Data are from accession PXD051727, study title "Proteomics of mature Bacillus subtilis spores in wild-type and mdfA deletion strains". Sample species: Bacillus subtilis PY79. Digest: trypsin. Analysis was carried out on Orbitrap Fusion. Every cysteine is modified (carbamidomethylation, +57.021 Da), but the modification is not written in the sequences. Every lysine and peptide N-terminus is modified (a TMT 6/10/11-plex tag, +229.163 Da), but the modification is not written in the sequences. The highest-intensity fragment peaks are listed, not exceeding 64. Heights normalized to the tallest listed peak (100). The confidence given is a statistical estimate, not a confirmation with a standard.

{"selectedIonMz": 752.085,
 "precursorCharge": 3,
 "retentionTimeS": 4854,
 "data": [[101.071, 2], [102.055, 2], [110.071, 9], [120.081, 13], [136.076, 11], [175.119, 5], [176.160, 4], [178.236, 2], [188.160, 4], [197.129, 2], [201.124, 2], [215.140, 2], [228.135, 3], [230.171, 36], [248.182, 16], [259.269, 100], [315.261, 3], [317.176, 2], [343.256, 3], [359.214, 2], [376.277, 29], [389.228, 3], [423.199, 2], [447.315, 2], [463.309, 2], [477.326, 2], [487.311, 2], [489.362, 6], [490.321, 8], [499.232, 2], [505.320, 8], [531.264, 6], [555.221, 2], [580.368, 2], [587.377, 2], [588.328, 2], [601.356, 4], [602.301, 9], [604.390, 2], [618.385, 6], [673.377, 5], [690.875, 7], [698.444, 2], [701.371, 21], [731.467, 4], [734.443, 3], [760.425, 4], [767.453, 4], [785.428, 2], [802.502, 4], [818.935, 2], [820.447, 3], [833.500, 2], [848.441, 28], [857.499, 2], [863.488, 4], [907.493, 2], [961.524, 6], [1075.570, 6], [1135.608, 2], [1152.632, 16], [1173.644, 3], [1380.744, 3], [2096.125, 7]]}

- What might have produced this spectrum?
  LYRDFIDIDQQIEK
Probability: 95%

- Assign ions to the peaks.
  230.171 cleaved tag | 376.277 y1+ | 1152.632 b7+ | 120.081 immonium F | 136.076 immonium Y | 505.320 y2+ | 690.875 b9++ | 760.425 b4-NH3+ | 315.261 a1+ | 343.256 b1+ | 389.228 b4++ | 1380.744 b9+ | 1135.608 b7-NH3+ | 907.493 b5-NH3+ | 101.071 immonium Q | 102.055 immonium E | 487.311 y2-H2O+ | 857.499 y5-NH3+ | 818.935 b11++
Further peaks fit a co-eluting peptide: EGDAVFINVNYAIQNK/3 at m/z 751.75, with 490.321 y2+ | 531.264 b3+ | 602.301 b4+ | 701.371 b5+ | 731.467 y4+ | 802.502 y5+ | 848.441 b6+ | 961.524 b7+ | 1075.570 b8+